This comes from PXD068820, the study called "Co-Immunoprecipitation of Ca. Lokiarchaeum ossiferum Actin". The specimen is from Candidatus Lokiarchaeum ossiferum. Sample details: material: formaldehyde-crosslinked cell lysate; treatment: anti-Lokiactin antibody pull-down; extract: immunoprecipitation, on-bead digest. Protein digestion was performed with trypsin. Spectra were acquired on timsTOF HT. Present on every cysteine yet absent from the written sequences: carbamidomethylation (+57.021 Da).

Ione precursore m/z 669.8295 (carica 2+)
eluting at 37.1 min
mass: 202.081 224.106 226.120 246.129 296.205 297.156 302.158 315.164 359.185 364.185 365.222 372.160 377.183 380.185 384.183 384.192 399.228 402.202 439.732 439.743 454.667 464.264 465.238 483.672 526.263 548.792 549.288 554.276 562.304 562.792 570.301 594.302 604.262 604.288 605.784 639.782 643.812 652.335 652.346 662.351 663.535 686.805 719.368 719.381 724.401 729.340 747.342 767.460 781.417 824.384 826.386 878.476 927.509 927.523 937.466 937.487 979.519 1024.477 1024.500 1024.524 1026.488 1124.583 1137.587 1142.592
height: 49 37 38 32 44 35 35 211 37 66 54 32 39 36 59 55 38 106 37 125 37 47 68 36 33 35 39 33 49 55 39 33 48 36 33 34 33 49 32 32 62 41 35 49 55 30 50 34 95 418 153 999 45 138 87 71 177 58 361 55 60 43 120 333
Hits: {"NSISIGDSSSIMK": "very high, 99%"}
Chemical formula: C54H95N15O22S
Bonds covered: 6 of 12
Order taken from the database: N1-S2, S8-K13
Annotation: 202.081 [b2] | 297.156 [b3-H2O] | 315.164 [b3] | 384.183 [y7^2] | 384.192 [b4-H2O] | 402.202 [b4] | 604.288 [y12-NH3^2] | 652.335 [y6] | 824.384 [y8] | 937.466 [y9] | 1024.500 [y10] | 1137.587 [y11]